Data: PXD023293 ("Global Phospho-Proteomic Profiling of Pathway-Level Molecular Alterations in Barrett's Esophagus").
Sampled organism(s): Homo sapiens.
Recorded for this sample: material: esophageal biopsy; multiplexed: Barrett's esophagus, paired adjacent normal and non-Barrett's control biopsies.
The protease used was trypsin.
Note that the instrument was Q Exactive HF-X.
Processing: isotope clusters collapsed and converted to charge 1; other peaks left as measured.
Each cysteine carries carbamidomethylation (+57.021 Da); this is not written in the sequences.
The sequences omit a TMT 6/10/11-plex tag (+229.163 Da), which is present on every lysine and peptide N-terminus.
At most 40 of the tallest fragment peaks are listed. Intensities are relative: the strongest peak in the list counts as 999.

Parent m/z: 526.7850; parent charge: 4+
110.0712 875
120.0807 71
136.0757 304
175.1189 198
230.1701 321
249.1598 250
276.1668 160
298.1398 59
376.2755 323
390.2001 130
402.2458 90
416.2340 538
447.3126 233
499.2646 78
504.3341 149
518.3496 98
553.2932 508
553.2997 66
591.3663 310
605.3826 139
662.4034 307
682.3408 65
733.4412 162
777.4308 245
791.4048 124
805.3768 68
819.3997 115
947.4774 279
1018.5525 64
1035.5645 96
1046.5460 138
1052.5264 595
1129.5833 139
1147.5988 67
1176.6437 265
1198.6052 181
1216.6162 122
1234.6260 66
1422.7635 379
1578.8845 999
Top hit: ADHPPAEVTSHAASGAK
Estimated probability: 99%
Other possibilities: n/a
Error: -0.3 ppm
Share of listed intensity explained: 50%
Cleavages seen: 12 of 16
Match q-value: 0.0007
Protein match: LIM domain and actin-binding protein 1 (LIMA1, Q9UHB6)
Residues: 101-117
Protein's organism: Homo sapiens
Precursor neutral mass: 2103.111 Da
Fragment ions: H immonium 110.0712, b2 416.2340, b3 553.2932, y1 376.2755, whole tag 230.1701, y4 591.3663, y5 662.4034, b7 947.4774, y2 447.3126, y6 733.4412, y3 504.3341, b9-H2O 1129.5833, b8 1046.5460, b10-H2O 1216.6162, b9 1147.5988, b10 1234.6260, a8 1018.5525, int. PAE 298.1398